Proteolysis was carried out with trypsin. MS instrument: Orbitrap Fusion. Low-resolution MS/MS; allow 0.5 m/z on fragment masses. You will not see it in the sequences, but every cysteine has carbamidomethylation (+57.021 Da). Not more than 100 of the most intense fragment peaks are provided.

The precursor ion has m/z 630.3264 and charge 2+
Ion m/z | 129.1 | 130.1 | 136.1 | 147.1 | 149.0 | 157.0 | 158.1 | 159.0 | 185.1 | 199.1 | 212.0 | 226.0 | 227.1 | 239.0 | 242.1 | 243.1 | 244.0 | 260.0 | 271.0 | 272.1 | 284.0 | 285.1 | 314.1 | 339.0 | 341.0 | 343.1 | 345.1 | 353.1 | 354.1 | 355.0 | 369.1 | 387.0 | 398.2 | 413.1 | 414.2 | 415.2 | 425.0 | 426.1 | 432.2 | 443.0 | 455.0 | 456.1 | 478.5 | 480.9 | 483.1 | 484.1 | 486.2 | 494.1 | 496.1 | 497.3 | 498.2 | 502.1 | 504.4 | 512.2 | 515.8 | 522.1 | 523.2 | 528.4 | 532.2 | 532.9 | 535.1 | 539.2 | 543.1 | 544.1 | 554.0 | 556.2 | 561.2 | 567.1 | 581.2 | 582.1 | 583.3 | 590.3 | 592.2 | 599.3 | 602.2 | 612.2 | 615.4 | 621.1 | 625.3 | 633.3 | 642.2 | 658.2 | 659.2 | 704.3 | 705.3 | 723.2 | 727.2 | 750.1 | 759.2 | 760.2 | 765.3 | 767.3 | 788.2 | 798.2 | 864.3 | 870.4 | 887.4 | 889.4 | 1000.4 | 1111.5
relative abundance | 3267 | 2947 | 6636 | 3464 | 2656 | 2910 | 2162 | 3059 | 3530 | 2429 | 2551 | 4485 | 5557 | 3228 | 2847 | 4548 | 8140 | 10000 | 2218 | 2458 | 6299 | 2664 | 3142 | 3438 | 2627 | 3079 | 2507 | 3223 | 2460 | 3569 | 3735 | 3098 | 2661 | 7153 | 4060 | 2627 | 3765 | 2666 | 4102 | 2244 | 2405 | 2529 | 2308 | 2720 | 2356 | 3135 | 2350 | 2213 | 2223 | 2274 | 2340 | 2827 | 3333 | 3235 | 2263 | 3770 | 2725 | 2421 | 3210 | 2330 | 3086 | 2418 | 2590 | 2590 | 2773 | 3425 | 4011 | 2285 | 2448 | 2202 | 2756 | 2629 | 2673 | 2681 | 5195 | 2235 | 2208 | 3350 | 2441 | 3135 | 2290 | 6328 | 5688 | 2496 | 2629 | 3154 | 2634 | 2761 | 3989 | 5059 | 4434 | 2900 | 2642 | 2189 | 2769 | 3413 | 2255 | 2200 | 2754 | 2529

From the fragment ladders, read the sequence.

Neutral mass 1258.638 Da (precursor m/z 630.3264, 2+).

Here is the y series, read from the C-terminus and starting from water plus a proton (19.018):
y1 147.1: +128.1 = K/Q
y3 432.2: +285.1 = a gap consistent with E + R, or V + W
y4 561.2: +129.0 = E
y5 658.2: +97.0 = P
y6 759.2: +101.0 = T
y7 887.4: +128.2 = K/Q
y8 1000.4: +113.0 = L/I
Remaining mass between the last y ion and MH+: 259.2 = a gap consistent with C(+57.02) + V, or K/Q + M

b series, N-terminal end first, starting from the mass of a proton (1.007):
b2 260.0: +259.0 = a gap consistent with C(+57.02) + V, or K/Q + M
b(n) 602.2: +342.2 = a gap consistent with R + W

The steps fix {259.0}L(K/Q)TPE{285.1}(K/Q), where a mass stands for residues that they leave open. Read L as L or I.

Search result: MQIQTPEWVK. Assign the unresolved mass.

259.0: MQ, 259.099 by calculation
285.1: WV, 285.148 by calculation
The whole peptide comes to 1258.638 Da, against 1258.638 measured.

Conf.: very high
What each peak is:
y(1) 147.1
y(3) 432.2
y(4) 561.2
y(5) 658.2
y(6) 759.2
y(7) 887.4
y(8) 1000.4
b(2) 260.0
b(5) 602.2
y(9)-NH3 1111.5
b(2)-H2O 242.1
b(3)-H2O 355.0
b(4)-H2O 483.1
b(4)-NH3 484.1
a(3) 345.1
precursor-H2O^2 621.1
W immonium 159.0